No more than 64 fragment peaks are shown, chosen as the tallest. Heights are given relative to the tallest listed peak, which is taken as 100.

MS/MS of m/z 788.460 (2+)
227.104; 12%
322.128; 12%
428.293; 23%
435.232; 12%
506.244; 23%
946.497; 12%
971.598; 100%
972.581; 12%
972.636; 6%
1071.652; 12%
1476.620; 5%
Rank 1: LASYAVPTFVVPLAK (uncertain, 60%); none of these (uncertain, 40%)
Fragment ions:
227.104; 12% [unassigned]
322.128; 12% [unassigned]
428.293; 23% [y4]
435.232; 12% [b4]
506.244; 23% [unassigned]
946.497; 12% [unassigned]
971.598; 100% [y9]
972.581; 12% [unassigned]
972.636; 6% [unassigned]
1071.652; 12% [unassigned]
1476.620; 5% [unassigned]

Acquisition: Experimental condition: organism: Schwanniomyces etchellsii; strain: CECT 11406; material: yeast cells. The peptides come from proteins digested with trypsin. Instrument: TripleTOF 6600+.